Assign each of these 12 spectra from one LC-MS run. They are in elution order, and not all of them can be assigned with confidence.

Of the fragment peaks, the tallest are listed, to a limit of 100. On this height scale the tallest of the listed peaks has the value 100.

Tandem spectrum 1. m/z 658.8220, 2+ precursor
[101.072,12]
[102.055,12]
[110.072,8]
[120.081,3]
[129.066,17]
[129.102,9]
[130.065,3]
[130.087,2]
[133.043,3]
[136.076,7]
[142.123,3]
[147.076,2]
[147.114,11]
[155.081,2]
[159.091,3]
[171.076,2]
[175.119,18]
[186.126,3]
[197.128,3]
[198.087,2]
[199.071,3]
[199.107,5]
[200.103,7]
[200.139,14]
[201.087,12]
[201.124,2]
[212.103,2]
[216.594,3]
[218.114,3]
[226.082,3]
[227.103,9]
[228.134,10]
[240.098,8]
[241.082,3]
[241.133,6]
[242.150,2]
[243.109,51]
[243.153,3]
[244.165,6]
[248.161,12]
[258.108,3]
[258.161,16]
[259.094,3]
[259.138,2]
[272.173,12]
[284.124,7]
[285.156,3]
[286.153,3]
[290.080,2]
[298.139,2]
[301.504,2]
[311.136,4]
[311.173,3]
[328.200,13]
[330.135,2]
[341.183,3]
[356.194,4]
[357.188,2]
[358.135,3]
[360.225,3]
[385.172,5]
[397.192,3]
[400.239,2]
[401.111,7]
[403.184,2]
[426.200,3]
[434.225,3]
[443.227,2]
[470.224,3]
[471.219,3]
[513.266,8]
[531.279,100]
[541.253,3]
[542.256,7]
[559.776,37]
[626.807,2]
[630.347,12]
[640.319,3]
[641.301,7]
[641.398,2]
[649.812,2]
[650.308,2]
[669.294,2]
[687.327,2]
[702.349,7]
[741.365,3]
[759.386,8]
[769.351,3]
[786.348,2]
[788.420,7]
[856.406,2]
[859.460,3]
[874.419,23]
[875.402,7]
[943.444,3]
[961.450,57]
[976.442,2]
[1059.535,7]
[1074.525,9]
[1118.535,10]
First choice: GANLSDEVPGETK, probability 0.99
Modifications: none | Protein match: Matrix AAA peptidase interacting protein 1 (MAIP1, A0A8V0ZXE8)
Ion assignments:
* 101.072 = a2
* 102.055 = immonium E
* 129.066 = b2
* 129.102 = y1-H2O
* 130.087 = y1-NH3
* 147.114 = y1
* 155.081 = PG internal
* 197.128 = VP internal
* 200.139 = NL-CO internal
* 201.124 = LS internal
* 226.082 = b3-NH3
* 228.134 = NL internal
* 243.109 = b3
* 248.161 = y2
* 284.124 = PGE internal
* 328.200 = a4
* 356.194 = b4
* 385.172 = PGET internal
* 426.200 = b5-NH3
* 434.225 = y4
* 443.227 = b5
* 513.266 = y5-H2O
* 531.279 = y5
* 630.347 = y6
* 649.812 = prec-H2O(2+)
* 650.308 = prec-NH3(2+)
* 669.294 = b7-H2O
* 759.386 = y7
* 856.406 = y8-H2O
* 874.419 = y8
* 943.444 = y9-H2O
* 961.450 = y9
* 1074.525 = y10

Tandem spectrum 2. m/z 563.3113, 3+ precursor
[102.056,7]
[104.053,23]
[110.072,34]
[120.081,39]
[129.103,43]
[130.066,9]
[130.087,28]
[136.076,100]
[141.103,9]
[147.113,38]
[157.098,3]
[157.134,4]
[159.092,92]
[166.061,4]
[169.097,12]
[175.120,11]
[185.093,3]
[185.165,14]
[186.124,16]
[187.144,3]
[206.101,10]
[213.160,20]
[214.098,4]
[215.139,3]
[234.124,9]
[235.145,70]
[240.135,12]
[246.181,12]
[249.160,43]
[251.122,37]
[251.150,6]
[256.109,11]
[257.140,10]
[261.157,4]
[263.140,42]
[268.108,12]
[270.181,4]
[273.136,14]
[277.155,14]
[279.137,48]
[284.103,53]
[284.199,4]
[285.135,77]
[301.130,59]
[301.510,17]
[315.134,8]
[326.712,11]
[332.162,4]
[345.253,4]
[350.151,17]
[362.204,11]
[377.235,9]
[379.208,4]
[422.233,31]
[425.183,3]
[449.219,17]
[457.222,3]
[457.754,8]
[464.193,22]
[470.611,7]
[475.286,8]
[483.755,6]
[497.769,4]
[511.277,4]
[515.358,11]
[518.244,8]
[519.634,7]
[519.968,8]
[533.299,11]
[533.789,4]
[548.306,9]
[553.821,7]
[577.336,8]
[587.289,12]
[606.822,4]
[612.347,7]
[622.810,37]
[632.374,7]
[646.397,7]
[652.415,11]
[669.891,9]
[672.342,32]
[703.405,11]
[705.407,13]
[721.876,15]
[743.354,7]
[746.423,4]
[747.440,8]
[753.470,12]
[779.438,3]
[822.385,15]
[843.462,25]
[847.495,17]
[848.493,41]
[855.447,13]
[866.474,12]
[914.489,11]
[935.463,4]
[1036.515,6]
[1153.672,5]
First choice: MFAK(+57.02)GTEITHAVVVK, probability 0.70
Ion assignments:
* 102.056 = immonium E
* 104.053 = immonium M
* 110.072 = immonium H
* 120.081 = immonium F
* 129.103 = y1-H2O
* 130.087 = y1-NH3
* 147.113 = y1
* 246.181 = y2
* 251.122 = a2
* 270.181 = AVV internal
* 326.712 = y6(2+)
* 345.253 = y3
* 350.151 = b3
* 377.235 = y7(2+)
* 470.611 = y13(3+)
* 515.358 = y5
* 518.244 = b4-NH3
* 519.634 = y14(3+)
* 519.968 = y14(3+) 13C
* 577.336 = y11(2+)
* 587.289 = b10(2+)
* 622.810 = b11(2+)
* 652.415 = y6
* 669.891 = y12(2+)
* 672.342 = b12(2+)
* 705.407 = y13(2+)
* 721.876 = b13(2+)
* 753.470 = y7
* 822.385 = b7
* 935.463 = b8
* 1036.515 = b9
* 1153.672 = y11

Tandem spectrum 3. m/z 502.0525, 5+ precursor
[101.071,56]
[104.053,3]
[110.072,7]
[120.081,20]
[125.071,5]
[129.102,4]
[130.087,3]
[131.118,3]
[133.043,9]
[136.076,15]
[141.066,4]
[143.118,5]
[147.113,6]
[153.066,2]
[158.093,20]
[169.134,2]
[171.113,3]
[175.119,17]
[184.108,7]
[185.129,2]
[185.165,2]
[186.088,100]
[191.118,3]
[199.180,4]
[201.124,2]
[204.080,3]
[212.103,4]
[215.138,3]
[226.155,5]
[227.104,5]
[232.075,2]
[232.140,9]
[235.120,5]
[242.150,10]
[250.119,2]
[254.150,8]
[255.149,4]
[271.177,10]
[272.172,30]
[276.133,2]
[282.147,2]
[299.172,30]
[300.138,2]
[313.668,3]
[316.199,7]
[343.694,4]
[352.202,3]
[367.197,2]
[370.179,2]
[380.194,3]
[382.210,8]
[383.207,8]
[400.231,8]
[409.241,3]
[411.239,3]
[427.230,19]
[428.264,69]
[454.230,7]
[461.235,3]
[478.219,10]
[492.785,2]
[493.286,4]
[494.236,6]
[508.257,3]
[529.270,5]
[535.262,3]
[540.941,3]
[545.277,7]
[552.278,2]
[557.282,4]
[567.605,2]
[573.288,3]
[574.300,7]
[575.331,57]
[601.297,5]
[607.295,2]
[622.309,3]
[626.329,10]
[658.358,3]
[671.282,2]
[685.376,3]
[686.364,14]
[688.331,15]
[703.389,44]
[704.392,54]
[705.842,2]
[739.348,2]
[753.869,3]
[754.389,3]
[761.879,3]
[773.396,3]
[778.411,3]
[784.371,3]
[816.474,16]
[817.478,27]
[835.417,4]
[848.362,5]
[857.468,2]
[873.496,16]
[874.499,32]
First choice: NPPANYDQVHLHPHLFPEQPR, probability 0.99
Modifications: none | Protein match: non-specific serine/threonine protein kinase (SIK3, A0A8V1A7E9)
Ion assignments:
* 101.071 = immonium Q
* 110.072 = immonium H
* 120.081 = immonium F
* 136.076 = immonium Y
* 158.093 = y1-NH3
* 175.119 = y1
* 184.108 = a2
* 212.103 = b2
* 255.149 = y2-NH3
* 272.172 = y2
* 313.668 = y5(2+)
* 380.194 = b4
* 383.207 = y3-NH3
* 400.231 = y3
* 494.236 = b5
* 529.270 = y4
* 626.329 = y5
* 773.396 = y6

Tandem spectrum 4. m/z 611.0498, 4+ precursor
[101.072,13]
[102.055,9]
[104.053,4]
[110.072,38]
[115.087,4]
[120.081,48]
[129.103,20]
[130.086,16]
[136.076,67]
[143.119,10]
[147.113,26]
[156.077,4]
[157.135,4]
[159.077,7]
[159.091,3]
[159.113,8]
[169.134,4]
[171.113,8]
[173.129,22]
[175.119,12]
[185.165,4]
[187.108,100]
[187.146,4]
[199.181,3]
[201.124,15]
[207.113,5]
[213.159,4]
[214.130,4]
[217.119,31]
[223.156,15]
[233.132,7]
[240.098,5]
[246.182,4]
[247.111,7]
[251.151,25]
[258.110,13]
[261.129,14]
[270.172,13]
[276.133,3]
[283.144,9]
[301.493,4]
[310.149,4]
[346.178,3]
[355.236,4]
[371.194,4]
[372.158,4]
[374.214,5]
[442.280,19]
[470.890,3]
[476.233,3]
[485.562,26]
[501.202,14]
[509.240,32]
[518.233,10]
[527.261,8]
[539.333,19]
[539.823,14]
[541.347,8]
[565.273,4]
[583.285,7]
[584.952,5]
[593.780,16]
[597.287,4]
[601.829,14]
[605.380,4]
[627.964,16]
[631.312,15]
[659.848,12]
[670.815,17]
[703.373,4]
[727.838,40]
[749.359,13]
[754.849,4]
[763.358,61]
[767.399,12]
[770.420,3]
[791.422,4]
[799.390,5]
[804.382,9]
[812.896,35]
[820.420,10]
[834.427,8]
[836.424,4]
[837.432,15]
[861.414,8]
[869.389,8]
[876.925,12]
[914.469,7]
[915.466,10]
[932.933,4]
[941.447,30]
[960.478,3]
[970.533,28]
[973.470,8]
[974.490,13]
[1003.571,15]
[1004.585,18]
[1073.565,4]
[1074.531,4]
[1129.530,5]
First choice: GRPAPGFHHGDGPGNAVQEIM(+15.99)IPA, probability 0.90
Modifications: oxidation on M21
Ion assignments:
* 101.072 = immonium Q
* 102.055 = immonium E
* 104.053 = immonium M
* 110.072 = immonium H
* 120.081 = immonium F
* 187.108 = y2
* 214.130 = b2
* 371.194 = QEI internal
* 374.214 = IM(+15.99)I internal
* 485.562 = b15(3+)
* 509.240 = b16(3+)
* 518.233 = QEIM(+15.99) internal
* 565.273 = b11(2+)
* 584.952 = b18(3+)
* 593.780 = b12(2+)
* 627.964 = b19(3+)
* 670.815 = b14(2+)
* 727.838 = b15(2+)
* 754.849 = b16-NH3(2+)
* 763.358 = b16(2+)
* 804.382 = b17-NH3(2+)
* 812.896 = b17(2+)
* 820.420 = b8
* 876.925 = b18(2+)
* 932.933 = b19-NH3(2+)
* 941.447 = b19(2+)
* 1129.530 = b11

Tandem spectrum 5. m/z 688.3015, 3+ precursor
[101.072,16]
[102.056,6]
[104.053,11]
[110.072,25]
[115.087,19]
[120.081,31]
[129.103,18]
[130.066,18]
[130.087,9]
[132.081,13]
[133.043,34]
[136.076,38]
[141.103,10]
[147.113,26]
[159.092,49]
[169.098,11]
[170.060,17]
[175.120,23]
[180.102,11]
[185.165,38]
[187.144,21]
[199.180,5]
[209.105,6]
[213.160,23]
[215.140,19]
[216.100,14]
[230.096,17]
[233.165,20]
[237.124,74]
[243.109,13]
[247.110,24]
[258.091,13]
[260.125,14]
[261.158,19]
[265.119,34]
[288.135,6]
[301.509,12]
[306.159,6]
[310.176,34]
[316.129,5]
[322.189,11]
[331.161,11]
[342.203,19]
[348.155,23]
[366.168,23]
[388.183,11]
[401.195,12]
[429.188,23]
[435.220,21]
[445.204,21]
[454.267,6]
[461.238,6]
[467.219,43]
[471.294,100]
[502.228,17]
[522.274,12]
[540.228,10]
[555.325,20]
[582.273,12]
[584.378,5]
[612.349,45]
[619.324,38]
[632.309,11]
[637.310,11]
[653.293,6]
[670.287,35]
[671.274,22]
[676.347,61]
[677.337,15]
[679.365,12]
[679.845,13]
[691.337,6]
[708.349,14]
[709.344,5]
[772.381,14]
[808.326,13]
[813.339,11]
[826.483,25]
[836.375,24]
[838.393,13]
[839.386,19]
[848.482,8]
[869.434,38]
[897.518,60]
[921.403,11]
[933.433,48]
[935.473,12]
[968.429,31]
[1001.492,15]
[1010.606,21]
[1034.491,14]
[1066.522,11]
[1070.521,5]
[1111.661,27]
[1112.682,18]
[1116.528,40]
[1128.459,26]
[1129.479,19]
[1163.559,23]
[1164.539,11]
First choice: WEALHAMEC(+57.02)PC(+57.02)GPSLM(+15.99)R as its M+2 isotope, probability 0.99
Modifications: carbamidomethylation on C9, carbamidomethylation on C11 and oxidation on M16 | Protein match: Holocytochrome c-type synthase (HCCS, Q5F339)
Ion assignments:
* 102.056 = immonium E
* 104.053 = immonium M
* 110.072 = immonium H
* 133.043 = immonium C(cam)
* 159.092 = immonium W
* 175.120 = y1
* 288.135 = a2
* 316.129 = b2
* 322.189 = ALH internal
* 435.220 = y8-CH4SO(2+)
* 467.219 = y8(2+)
* 522.274 = y4
* 555.325 = y5-CH4SO
* 612.349 = y6-CH4SO
* 619.324 = y5
* 637.310 = b5
* 676.347 = y6
* 708.349 = b6
* 772.381 = y7-CH4SO
* 836.375 = y7
* 839.386 = b7
* 869.434 = y8-CH4SO
* 933.433 = y8
* 968.429 = b8
* 1128.459 = b9

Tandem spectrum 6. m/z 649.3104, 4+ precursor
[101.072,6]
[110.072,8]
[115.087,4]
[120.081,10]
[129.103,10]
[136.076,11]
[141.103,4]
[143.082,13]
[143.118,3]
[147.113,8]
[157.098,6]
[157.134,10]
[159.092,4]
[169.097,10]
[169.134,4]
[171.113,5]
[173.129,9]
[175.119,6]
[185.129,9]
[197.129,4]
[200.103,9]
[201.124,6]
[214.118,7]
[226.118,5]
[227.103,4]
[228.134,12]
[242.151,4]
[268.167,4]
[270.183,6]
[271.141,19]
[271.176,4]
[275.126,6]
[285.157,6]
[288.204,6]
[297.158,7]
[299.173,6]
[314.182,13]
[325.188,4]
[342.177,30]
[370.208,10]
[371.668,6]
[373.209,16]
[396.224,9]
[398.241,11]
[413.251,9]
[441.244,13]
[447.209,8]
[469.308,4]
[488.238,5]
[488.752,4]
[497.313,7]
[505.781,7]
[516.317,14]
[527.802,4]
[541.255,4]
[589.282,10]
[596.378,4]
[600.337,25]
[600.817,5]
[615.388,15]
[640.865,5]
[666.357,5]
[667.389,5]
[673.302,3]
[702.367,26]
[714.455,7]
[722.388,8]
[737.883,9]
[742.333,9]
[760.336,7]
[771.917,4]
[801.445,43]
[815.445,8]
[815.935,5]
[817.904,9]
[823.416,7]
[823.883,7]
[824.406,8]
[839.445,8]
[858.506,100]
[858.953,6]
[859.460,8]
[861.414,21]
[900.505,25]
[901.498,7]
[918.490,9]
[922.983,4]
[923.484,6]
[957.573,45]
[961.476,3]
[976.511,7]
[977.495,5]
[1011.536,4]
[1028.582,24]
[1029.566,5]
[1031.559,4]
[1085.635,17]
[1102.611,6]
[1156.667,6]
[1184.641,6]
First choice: HHTAPESLSC(+57.02)AWQLHGDHLELR, probability 0.99
Modifications: carbamidomethylation on C10 | Protein match: Trimethyllysine dioxygenase, mitochondrial (TMLHE, Q5F4B3)
Ion assignments:
* 101.072 = immonium Q
* 110.072 = immonium H
* 159.092 = immonium W
* 175.119 = y1
* 271.176 = y2-NH3
* 275.126 = b2
* 288.204 = y2
* 325.188 = y5-H2O(2+)
* 371.668 = b7-H2O(2+)
* 447.209 = b4
* 488.752 = y8(2+)
* 600.817 = y10-NH3(2+)
* 667.389 = y5
* 673.302 = b6
* 702.367 = y11(2+)
* 737.883 = y12(2+)
* 742.333 = b7-H2O
* 760.336 = b7
* 817.904 = y13(2+)
* 839.445 = y7
* 861.414 = y14(2+)
* 961.476 = y16(2+)
* 976.511 = y8

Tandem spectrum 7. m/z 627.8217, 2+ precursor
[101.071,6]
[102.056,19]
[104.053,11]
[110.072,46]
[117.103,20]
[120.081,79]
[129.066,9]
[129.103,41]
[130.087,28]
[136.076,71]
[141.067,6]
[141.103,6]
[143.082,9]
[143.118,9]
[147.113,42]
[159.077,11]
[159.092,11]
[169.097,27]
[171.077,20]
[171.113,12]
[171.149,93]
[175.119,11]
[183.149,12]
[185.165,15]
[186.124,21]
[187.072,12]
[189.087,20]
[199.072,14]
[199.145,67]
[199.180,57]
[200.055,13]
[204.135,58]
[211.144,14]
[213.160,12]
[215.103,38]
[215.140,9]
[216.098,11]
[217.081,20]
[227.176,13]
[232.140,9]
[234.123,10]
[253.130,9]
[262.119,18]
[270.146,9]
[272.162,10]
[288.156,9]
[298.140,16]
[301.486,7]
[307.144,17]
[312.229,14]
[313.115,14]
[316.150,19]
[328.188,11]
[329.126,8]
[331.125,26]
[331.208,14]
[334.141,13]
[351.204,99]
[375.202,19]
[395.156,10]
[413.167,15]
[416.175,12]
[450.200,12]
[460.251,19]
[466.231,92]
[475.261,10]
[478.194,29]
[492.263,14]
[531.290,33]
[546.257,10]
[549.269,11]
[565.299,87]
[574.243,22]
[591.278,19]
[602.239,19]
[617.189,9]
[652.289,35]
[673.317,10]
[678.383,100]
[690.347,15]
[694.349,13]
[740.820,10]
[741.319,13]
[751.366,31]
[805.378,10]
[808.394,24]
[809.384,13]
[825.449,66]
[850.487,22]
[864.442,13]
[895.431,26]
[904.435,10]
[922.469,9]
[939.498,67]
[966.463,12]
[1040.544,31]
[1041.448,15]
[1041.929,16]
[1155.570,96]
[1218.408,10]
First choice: VN(+0.98)TNFLVDFGK, probability 0.99
Modifications: deamidation on N2 | Protein match: Methanethiol oxidase (SELENBP1, A0A8V1ABZ5)
Ion assignments:
* 120.081 = immonium F
* 129.103 = y1-H2O
* 130.087 = y1-NH3
* 147.113 = y1
* 185.165 = LV-CO internal
* 186.124 = y2-H2O
* 189.087 = N(+0.98)T-CO internal
* 199.072 = N(+0.98)T-H2O internal
* 204.135 = y2
* 213.160 = LV internal
* 215.103 = b2
* 216.098 = TN internal
* 217.081 = N(+0.98)T internal
* 234.123 = NF-CO internal
* 262.119 = NF internal
* 288.156 = a3
* 298.140 = b3-H2O
* 313.115 = N(+0.98)TN-H2O internal
* 316.150 = b3
* 328.188 = LVD internal
* 331.125 = N(+0.98)TN internal
* 351.204 = y3
* 375.202 = NFL internal
* 413.167 = b4-NH3
* 466.231 = y4
* 478.194 = N(+0.98)TNF internal
* 565.299 = y5
* 673.317 = b6-NH3
* 678.383 = y6
* 690.347 = b6
* 825.449 = y7
* 904.435 = b8
* 922.469 = y8-NH3
* 939.498 = y8
* 1040.544 = y9
* 1155.570 = y10

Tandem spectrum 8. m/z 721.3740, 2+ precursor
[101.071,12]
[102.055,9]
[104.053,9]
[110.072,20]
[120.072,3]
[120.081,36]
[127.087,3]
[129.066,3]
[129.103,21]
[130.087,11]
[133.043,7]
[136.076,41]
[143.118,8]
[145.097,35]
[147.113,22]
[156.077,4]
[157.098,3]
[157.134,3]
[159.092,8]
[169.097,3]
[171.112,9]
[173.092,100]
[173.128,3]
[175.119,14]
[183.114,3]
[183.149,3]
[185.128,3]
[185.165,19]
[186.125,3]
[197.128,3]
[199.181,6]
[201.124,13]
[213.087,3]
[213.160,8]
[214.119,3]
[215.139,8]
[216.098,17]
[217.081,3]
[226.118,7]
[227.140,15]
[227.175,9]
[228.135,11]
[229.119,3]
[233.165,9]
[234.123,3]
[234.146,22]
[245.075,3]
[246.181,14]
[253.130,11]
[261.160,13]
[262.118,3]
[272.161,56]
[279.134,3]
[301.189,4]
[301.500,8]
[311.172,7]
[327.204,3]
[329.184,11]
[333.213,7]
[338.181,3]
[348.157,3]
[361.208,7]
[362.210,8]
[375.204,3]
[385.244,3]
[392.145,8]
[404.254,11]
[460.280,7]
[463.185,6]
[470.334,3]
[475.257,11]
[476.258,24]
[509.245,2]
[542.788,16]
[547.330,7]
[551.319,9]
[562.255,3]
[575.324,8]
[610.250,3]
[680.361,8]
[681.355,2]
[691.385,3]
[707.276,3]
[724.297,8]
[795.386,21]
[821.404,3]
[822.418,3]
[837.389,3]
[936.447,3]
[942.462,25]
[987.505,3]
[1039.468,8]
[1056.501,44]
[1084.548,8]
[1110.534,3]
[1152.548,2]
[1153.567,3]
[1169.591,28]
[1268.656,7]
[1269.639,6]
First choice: TAVLNFDEFAVSK as its M+1 isotope, probability 0.99
Modifications: none
Ion assignments:
* 102.055 = immonium E
* 120.081 = immonium F
* 129.103 = y1-H2O
* 130.087 = y1-NH3
* 143.118 = AV-CO internal
* 145.097 = a2
* 147.113 = y1
* 171.112 = AV internal
* 173.092 = b2
* 185.165 = VL-CO internal
* 213.160 = VL internal
* 217.081 = DE-CO internal
* 228.135 = LN internal
* 234.123 = NF-CO internal
* 234.146 = y2
* 245.075 = DE internal
* 262.118 = NF internal
* 272.161 = b3
* 327.204 = VLN internal
* 333.213 = y3
* 348.157 = EFA internal
* 375.204 = LNF internal
* 385.244 = b4
* 392.145 = FDE internal
* 404.254 = y4
* 463.185 = DEFA internal
* 551.319 = y5
* 680.361 = y6
* 795.386 = y7
* 942.462 = y8
* 1039.468 = y9-NH3
* 1056.501 = y9
* 1152.548 = y10-NH3
* 1169.591 = y10
* 1268.656 = y11

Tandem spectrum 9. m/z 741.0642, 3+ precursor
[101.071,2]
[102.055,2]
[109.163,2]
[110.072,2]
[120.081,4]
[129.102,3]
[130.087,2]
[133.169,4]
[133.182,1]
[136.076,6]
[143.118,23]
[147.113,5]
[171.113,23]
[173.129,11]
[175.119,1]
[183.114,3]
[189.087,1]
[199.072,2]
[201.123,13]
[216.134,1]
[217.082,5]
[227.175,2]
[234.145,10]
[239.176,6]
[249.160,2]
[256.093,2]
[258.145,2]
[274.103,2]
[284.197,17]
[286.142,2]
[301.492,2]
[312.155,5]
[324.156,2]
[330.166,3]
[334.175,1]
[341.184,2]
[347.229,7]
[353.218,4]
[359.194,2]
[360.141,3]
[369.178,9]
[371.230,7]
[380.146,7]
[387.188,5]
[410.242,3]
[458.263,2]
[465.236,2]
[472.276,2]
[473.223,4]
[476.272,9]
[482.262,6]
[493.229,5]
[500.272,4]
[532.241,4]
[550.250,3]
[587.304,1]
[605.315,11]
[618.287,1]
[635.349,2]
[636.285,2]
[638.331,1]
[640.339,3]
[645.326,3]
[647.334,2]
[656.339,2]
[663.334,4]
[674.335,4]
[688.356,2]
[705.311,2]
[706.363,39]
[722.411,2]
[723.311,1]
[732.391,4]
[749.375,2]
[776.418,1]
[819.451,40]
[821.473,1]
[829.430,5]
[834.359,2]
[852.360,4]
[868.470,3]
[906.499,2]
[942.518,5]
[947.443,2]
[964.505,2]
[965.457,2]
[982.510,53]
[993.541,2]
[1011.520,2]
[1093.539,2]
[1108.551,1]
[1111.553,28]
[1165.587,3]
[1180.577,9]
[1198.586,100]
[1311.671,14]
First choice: KLEEVTQ(+0.98)ILGDSSPYTLVAR as its M+1 isotope, probability 0.50
Ion assignments:
* 102.055 = immonium E
* 136.076 = immonium Y
* 175.119 = y1
* 353.218 = b3-H2O
* 371.230 = b3
* 410.242 = y7(2+)
* 472.276 = a4
* 482.262 = b4-H2O
* 500.272 = b4
* 605.315 = b11-H2O(2+)
* 722.411 = y6
* 829.430 = b7
* 906.499 = y8
* 942.518 = b8
* 993.541 = y9
* 1108.551 = y10
* 1165.587 = y11

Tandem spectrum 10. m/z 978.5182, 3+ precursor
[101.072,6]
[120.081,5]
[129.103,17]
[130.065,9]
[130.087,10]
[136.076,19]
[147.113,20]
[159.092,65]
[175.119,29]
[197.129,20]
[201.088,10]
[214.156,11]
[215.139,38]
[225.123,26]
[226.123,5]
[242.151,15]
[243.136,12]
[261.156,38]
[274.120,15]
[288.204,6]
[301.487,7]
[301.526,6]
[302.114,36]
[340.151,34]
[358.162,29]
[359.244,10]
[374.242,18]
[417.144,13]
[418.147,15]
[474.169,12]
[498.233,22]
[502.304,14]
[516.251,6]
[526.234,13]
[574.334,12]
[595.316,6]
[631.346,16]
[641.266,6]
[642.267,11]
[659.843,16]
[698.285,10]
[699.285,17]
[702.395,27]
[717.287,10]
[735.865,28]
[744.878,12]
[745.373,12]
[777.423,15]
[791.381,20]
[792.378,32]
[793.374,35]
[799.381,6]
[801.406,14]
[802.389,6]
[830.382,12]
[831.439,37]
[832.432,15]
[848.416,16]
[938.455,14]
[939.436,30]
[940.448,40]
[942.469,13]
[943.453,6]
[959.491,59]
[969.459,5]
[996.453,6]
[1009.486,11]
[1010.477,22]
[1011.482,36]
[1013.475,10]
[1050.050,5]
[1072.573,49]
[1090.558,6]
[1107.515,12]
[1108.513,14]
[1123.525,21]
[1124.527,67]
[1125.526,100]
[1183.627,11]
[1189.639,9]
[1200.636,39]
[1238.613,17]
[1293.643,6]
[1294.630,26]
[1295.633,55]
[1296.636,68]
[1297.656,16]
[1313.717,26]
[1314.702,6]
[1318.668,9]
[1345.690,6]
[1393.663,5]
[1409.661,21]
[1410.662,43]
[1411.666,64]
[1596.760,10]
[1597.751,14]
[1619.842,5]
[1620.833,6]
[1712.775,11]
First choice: EAIVVHQPTDVESTLLQLQEQNTAIR as its M+1 isotope, probability 0.99
Modifications: none | Protein match: Cytospin-A (SPECC1L, Q2KN97)
Ion assignments:
* 101.072 = immonium Q
* 175.119 = y1
* 201.088 = b2
* 288.204 = y2
* 359.244 = y3
* 574.334 = y5
* 595.316 = b11(2+)
* 631.346 = b6-H2O
* 659.843 = b12(2+)
* 702.395 = y6
* 744.878 = b14-H2O(2+)
* 745.373 = b14-NH3(2+)
* 777.423 = b7
* 801.406 = b15-H2O(2+)
* 831.439 = y7
* 942.469 = y8-NH3
* 959.491 = y8
* 1072.573 = y9
* 1090.558 = b10
* 1183.627 = y10-NH3
* 1189.639 = b11
* 1200.636 = y10
* 1313.717 = y11
* 1318.668 = b12
* 1619.842 = b15
* 1620.833 = b15 13C

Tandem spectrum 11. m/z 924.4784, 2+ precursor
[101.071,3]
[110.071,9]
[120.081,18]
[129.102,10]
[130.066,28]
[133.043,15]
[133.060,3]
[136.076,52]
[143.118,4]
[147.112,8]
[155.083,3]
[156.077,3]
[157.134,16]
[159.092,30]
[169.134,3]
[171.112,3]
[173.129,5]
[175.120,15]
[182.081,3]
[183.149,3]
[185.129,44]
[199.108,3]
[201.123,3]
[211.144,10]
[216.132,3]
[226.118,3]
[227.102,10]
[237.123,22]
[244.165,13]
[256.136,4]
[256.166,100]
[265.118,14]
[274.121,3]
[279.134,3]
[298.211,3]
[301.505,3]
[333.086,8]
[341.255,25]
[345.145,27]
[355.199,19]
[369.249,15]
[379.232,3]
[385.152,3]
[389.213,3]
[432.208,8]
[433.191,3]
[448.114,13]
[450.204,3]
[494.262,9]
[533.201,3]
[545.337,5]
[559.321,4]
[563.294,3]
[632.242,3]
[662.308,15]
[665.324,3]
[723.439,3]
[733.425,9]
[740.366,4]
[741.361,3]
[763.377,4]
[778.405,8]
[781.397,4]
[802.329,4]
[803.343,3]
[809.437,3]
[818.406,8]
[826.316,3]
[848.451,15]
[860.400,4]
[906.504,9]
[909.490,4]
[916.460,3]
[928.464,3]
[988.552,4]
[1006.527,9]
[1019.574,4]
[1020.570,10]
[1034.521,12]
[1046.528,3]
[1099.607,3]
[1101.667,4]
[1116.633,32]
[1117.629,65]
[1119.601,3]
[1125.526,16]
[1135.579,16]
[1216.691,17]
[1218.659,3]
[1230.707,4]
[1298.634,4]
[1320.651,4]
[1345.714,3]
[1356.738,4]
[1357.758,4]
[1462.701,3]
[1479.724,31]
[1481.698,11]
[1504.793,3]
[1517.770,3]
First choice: LAALPEKPPAIDWTYY, probability 0.99
Modifications: none | Protein match: ATP synthase subunit d, mitochondrial (ATP5H, E1C658)
Ion assignments:
* 136.076 = immonium Y
* 157.134 = a2
* 159.092 = immonium W
* 182.081 = y1
* 185.129 = b2
* 256.166 = b3
* 341.255 = a4
* 345.145 = y2
* 355.199 = PEK internal
* 369.249 = b4
* 379.232 = PPAI internal
* 494.262 = PPAID internal
* 723.439 = b7
* 740.366 = y12(2+)
* 1101.667 = b11
* 1125.526 = y9
* 1216.691 = b12
* 1462.701 = y12-NH3
* 1479.724 = y12

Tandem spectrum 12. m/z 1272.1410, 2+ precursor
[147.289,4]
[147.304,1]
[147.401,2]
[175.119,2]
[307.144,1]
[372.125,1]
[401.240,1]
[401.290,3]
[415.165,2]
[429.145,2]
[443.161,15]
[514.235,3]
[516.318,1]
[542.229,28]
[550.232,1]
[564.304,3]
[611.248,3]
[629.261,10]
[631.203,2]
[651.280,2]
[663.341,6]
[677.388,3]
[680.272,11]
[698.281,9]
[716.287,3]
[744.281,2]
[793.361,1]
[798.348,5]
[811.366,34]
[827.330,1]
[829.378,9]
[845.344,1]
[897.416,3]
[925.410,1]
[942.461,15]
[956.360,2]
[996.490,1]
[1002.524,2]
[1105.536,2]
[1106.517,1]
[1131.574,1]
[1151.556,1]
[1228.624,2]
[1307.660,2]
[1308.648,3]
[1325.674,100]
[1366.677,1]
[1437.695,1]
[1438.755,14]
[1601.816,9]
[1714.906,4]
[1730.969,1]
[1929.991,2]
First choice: C(+39.99)LDAVSSLLYLPPEQQTEDLLR, probability 0.70
Ion assignments:
* 175.119 = y1
* 372.125 = b3
* 401.240 = SSLL internal
* 401.290 = y3
* 415.165 = a4
* 443.161 = b4
* 514.235 = a5
* 516.318 = y4
* 542.229 = b5
* 611.248 = b6-H2O
* 629.261 = b6
* 663.341 = y11(2+)
* 698.281 = b7-H2O
* 716.287 = b7
* 811.366 = b8-H2O
* 829.378 = b8
* 942.461 = b9
* 1002.524 = y8
* 1105.536 = b10
* 1131.574 = y9
* 1228.624 = y10
* 1307.660 = y11-H2O
* 1308.648 = y11-NH3
* 1325.674 = y11
* 1438.755 = y12
* 1601.816 = y13
* 1714.906 = y14

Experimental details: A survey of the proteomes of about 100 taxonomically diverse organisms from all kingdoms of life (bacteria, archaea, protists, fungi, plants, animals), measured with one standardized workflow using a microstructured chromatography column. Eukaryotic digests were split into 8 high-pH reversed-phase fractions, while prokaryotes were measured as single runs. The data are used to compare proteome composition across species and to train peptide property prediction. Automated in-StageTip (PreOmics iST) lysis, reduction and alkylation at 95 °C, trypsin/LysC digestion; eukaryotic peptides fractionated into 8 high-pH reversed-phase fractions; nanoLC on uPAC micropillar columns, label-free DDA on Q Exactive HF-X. Experimental condition: organism: Gallus gallus; fraction: high-pH fraction 7. Digestion enzyme: trypsin. Dissociation method: HCD.